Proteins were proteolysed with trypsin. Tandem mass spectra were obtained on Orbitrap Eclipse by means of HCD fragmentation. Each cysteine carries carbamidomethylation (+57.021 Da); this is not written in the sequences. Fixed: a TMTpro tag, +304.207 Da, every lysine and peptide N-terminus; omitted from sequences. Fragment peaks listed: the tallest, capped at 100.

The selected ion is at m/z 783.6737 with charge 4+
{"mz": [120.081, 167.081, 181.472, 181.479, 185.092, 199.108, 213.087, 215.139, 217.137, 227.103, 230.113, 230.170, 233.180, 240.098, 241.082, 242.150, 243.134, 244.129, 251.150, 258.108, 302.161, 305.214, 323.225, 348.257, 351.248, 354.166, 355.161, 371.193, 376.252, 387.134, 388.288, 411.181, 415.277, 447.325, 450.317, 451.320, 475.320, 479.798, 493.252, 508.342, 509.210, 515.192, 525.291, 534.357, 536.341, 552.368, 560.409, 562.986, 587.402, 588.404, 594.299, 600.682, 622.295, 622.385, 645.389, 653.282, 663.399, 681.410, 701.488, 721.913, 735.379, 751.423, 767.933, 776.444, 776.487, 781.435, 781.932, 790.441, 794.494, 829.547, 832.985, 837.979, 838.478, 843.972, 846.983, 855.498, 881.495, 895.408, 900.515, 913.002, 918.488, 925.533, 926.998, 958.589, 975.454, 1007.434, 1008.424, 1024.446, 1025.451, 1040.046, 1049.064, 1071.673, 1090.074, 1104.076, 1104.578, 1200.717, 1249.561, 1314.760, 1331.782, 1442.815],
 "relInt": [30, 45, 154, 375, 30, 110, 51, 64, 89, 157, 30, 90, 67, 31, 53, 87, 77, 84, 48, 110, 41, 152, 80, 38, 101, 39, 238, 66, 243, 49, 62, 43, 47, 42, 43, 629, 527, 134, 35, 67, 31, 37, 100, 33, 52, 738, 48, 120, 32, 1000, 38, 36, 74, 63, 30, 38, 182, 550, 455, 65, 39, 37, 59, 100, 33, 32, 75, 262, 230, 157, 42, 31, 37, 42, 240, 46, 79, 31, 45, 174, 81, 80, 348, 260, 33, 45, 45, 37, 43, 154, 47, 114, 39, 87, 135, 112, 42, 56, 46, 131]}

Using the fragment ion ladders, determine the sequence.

Precursor m/z 783.6737 at 4+ works out to 3130.666 Da neutral mass.

For the y series, read from the C-terminus and start from water plus a proton (19.018):
y1 451.320: +432.302 = K(+304.21)
y2 552.368: +101.048 = T
y3 681.410: +129.042 = E
y4 794.494: +113.084 = L/I
y5 925.533: +131.039 = M
From the last y ion to the whole peptide (MH+): 2206.14 = an open gap

The b ladder begins at 1.007 (a proton) and is read from the N-terminus:
b1 376.252: +375.245 = A with the terminal +304.21
b2 475.320: +99.068 = V
b3 588.404: +113.084 = L/I
b4 701.488: +113.084 = L/I
b5 829.547: +128.059 = Q
b6 958.589: +129.042 = E
b7 1071.673: +113.084 = L/I
b8 1200.717: +129.044 = E
b9 1314.760: +114.043 = N
b10 1442.815: +128.055 = Q

Between the cleavages of b 1442.815 and y 925.533, by the precursor mass: 764.33 = an open gap

What the steps support is AVLLQELENQ[764.33]MLETK; they leave the rest open. I and L are not distinguished.

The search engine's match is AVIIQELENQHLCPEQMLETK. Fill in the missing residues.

HLC(cam)PEQ accounts for the 764.33 gap (calc. 764.328).
Total: 3130.665 Da calculated, 3130.666 Da from the precursor.

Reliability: 0.99
Ions assigned: 588.404 -> b3; 552.368 -> y2; 451.320 -> y1; 681.410 -> y3; 475.320 -> b2; 701.488 -> b4; 926.998 -> b13^2+; 790.441 -> b11^2+; 958.589 -> b6; 376.252 -> b1; 846.983 -> b12^2+; 355.161 -> int PEQ; 794.494 -> y4; 663.399 -> y3-H2O; 829.547 -> b5; 227.103 -> int PE; 1040.046 -> b15^2+; 305.214 -> cleaved tag; 1104.578 -> b16^2+ M+1; 1442.815 -> b10; 1071.673 -> b7; 1200.717 -> b8; 199.108 -> int PE-CO; 258.108 -> int QE; 1104.076 -> b16^2+; 242.150 -> int IQ; 918.488 -> b13-NH3^2+; 925.533 -> y5; 243.134 -> int EL; 781.932 -> b11-NH3^2+; 371.193 -> int IQE; 215.139 -> int EL-CO; 1314.760 -> b9; 387.134 -> int CPE; 251.150 -> int HL; 560.409 -> a3; 411.181 -> int HLC; 447.325 -> a2; 348.257 -> a1; 515.192 -> int CPEQ; 838.478 -> b12-NH3^2+; 493.252 -> int NQHL; 776.487 -> y4-H2O; 534.357 -> y2-H2O; 781.435 -> b11-H2O^2+; 240.098 -> int QE-H2O; 509.210 -> int ENQH; 837.979 -> b12-H2O^2+; 230.113 -> int QE-CO